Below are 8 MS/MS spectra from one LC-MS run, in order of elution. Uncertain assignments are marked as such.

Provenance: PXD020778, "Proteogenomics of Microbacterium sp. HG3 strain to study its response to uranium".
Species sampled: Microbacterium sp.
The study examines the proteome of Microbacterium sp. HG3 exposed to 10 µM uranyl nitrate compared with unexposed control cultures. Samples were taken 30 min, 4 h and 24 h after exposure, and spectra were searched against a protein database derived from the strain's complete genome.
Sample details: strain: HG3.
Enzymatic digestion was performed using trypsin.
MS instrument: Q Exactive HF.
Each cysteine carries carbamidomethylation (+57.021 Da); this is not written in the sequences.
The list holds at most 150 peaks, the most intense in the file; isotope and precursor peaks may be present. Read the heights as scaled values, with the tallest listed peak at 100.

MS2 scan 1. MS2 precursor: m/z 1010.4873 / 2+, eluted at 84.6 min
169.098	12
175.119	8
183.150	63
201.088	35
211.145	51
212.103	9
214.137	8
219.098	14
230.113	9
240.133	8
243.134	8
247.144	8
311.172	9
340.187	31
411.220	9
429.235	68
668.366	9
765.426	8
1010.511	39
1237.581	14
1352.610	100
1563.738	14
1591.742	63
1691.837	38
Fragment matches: 169.098 [internal PA] | 183.150 [internal PI-CO] | 201.088 [y2-H2O] | 211.145 [internal PI] | 219.098 [y2] | 240.133 [internal PAA] | 243.134 [b2] | 340.187 [internal PIE] | 411.220 [y4-H2O] | 429.235 [y4] | 668.366 [y7] | 1237.581 [b10] | 1352.610 [b11] | 1563.738 [a14] | 1591.742 [b14]
Putative peptide: LENEGYDRFLDPAAPIEA
Posterior probability: 90%
Measured neutral mass: 2018.960 Da
Stretches of unproven order: L1-E2, N3-L10, P12-A14, P15-I16, E17-A18

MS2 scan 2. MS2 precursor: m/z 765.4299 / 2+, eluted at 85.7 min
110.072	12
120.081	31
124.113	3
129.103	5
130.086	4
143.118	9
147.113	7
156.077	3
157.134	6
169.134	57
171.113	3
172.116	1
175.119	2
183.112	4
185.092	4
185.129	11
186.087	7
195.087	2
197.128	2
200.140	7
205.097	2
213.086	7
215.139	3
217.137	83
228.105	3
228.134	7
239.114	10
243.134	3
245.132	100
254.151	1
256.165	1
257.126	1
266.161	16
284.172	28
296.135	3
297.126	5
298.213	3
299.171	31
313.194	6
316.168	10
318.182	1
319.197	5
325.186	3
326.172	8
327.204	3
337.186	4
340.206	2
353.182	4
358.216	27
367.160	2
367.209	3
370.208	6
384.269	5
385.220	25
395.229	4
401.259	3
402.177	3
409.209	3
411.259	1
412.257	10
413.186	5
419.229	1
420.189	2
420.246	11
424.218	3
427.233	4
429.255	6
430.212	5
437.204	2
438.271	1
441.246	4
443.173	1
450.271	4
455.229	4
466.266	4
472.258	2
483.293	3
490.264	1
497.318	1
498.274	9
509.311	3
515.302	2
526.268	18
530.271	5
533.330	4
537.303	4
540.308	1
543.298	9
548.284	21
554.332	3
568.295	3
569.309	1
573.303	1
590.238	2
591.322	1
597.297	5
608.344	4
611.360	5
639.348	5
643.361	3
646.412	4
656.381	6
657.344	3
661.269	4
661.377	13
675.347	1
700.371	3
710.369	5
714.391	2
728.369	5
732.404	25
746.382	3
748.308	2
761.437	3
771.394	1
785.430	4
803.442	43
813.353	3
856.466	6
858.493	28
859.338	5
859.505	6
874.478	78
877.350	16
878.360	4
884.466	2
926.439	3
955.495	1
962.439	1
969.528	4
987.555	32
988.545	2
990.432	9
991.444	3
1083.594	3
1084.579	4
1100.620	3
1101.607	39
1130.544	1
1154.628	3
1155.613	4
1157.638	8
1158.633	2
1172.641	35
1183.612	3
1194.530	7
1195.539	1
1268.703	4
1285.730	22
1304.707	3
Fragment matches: 110.072 [H immonium] | 129.103 [y1-H2O] | 130.086 [y1-NH3] | 147.113 [y1] | 157.134 [internal LA-CO] | 185.129 [internal LA] | 186.087 [internal AN] | 200.140 [internal NL-CO] | 217.137 [a2] | 228.134 [internal NL] | 239.114 [internal TH] | 245.132 [b2] | 256.165 [internal LAA] | 266.161 [y2-H2O] | 284.172 [y2] | 299.171 [internal LAN] | 316.168 [internal MLA] | 327.204 [internal LAAA] | 340.206 [b3-H2O] | 358.216 [b3] | 367.209 [y3-H2O] | 370.208 [internal ANLA] | 385.220 [y3] | 401.259 [a4] | 402.177 [internal YTH] | 412.257 [internal LANL] | 419.229 [internal AALY] | 429.255 [b4] | 430.212 [internal MLAN] | 515.302 [a5] | 526.268 [b5-NH3] | 530.271 [y4-H2O] | 543.298 [b5] | 548.284 [y4] | 639.348 [b6-NH3] | 643.361 [y12²⁺] | 656.381 [b6] | 700.371 [y13-NH3²⁺] | 714.391 [y6-H2O] | 732.404 [y6] | 785.430 [y7-H2O] | 803.442 [y7] | 856.466 [y8-H2O] | 874.478 [y8] | 987.555 [y9] | 1083.594 [y10-H2O] | 1084.579 [y10-NH3] | 1101.607 [y10] | 1154.628 [y11-H2O] | 1155.613 [y11-NH3] | 1172.641 [y11] | 1268.703 [y12-NH3] | 1285.730 [y12]
Putative peptide: LMLANLAAALYTHK
Posterior probability: 99%
Measured neutral mass: 1528.845 Da
Stretches of unproven order: L1-M2, A9-L10
Another precursor seems to contribute: TGHM[Oxidation]FASEIFGIEPDLITTAK, 3+, precursor 765.38. Ions: 296.135 [b3] | 319.197 [y3] | 420.246 [y4] | 443.173 [b4] | 533.330 [y5] | 590.238 [b5] | 646.412 [y6] | 748.308 [b7] | 761.437 [y7] | 858.493 [y8] | 877.350 [b8] | 990.432 [b9] | 1100.620 [y10] | 1157.638 [y11] | 1194.530 [b11] | 1304.707 [y12]

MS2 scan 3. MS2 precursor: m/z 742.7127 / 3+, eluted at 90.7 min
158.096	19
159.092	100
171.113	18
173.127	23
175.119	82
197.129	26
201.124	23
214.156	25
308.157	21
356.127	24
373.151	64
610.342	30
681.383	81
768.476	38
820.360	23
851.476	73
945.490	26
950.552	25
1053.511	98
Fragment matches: 159.092 [W immonium] | 171.113 [internal VA] | 175.119 [y1] | 373.151 [b3] | 610.342 [y6] | 681.383 [y7] | 851.476 [y9] | 950.552 [y10]
Putative peptide: WADITGM[Oxidation]TAAELVAVAGAHAVR
Posterior probability: 90%
Measured neutral mass: 2225.116 Da
Stretches of unproven order: W1-D3, I4-L12, A14-V15, G17-V21

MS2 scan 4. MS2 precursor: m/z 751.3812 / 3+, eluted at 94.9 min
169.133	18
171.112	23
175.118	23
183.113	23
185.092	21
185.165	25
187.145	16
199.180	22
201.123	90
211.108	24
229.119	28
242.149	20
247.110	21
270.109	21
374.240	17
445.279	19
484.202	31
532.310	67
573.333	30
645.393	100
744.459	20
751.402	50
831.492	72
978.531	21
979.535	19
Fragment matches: 171.112 [internal AV] | 201.123 [a2] | 211.108 [b2-H2O] | 229.119 [b2] | 247.110 [internal VM[Oxidation]] | 374.240 [y3] | 445.279 [y4] | 484.202 [b5-H2O] | 532.310 [y5] | 645.393 [y6] | 744.459 [y7] | 831.492 [y8] | 978.531 [y9] | 979.535 [y9 isotope]
Putative peptide: EVGDTTTLADTAVM[Oxidation]SVISAQVK
Posterior probability: 90%
Measured neutral mass: 2251.122 Da
Stretches of unproven order: E1-V2, G3-V13, Q20-K22

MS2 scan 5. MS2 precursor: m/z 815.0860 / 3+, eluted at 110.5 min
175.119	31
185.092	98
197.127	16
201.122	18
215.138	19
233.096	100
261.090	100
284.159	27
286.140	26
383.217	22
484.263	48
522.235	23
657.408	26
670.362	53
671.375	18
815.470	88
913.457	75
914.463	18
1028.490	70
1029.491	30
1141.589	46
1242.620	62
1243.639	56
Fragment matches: 175.119 [y1] | 197.127 [internal IT-H2O] | 201.122 [internal TV] | 215.138 [internal IT] | 233.096 [a2] | 261.090 [b2] | 286.140 [internal LDG] | 383.217 [y3] | 484.263 [y4] | 670.362 [y6] | 913.457 [y8] | 914.463 [y8 isotope] | 1028.490 [y9] | 1029.491 [y9 isotope] | 1242.620 [y11]
Putative peptide: EMITTVLDGLQTIDGWSVTHAR
Posterior probability: 90%
Measured neutral mass: 2442.236 Da
Stretches of unproven order: E1-M2, I3-Q11, T12-I13, G15-W16, S17-V18, H20-A21

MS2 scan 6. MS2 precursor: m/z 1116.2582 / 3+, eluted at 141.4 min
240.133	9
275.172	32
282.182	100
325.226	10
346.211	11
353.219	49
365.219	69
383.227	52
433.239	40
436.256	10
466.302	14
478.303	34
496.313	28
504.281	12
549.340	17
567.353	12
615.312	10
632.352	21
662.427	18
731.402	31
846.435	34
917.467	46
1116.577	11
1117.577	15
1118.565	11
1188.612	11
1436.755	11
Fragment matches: 240.133 [internal APA] | 275.172 [y3] | 282.182 [b3] | 325.226 [a4] | 346.211 [y4] | 353.219 [b4] | 383.227 [internal PALT] | 433.239 [y5] | 466.302 [b5] | 496.313 [internal PALTI] | 504.281 [y6] | 549.340 [b6-H2O] | 567.353 [b6] | 615.312 [y7-NH3] | 662.427 [b7-H2O] | 731.402 [y8] | 846.435 [y9] | 917.467 [y10] | 1188.612 [y13] | 1436.755 [y15]
Putative peptide: IAPALTIGDAELAEFRELFTASLADVQASAAGK
Posterior probability: 90%
Measured neutral mass: 3345.753 Da
Stretches of unproven order: I1-P3, I7-L18, F19-T20, A21-L23, V26-Q27, A31-K33

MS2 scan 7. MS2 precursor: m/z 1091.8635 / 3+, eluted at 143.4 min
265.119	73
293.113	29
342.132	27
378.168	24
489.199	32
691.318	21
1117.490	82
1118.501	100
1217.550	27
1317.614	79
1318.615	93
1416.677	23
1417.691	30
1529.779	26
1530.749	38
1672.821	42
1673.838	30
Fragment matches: 265.119 [a2] | 293.113 [b2] | 342.132 [internal PED] | 378.168 [internal YVD] | 489.199 [b4-H2O] | 691.318 [b6] | 1117.490 [y9] | 1118.501 [y9 isotope] | 1317.614 [y11] | 1318.615 [y11 isotope] | 1416.677 [y12] | 1417.691 [y12 isotope] | 1529.779 [y13]
Putative peptide: EYVDLAADATPEDVLAALVTVGFEEEDVHR
Posterior probability: 60%
Measured neutral mass: 3272.569 Da

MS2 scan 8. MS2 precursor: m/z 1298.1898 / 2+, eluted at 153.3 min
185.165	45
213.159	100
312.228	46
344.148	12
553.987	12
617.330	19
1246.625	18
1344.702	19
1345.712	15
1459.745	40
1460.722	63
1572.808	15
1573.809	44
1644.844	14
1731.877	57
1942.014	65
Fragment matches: 185.165 [a2] | 213.159 [b2] | 312.228 [b3] | 344.148 [internal LDD] | 617.330 [y5] | 1344.702 [y12] | 1345.712 [y12 isotope] | 1459.745 [y13] | 1572.808 [y14]
Putative peptide: VLVLDDPLSALDVDTEALVEEALR
Posterior probability: 90%
Measured neutral mass: 2594.365 Da
Stretches of unproven order: V1-L2, L4-A10, V13-V19, E20-R24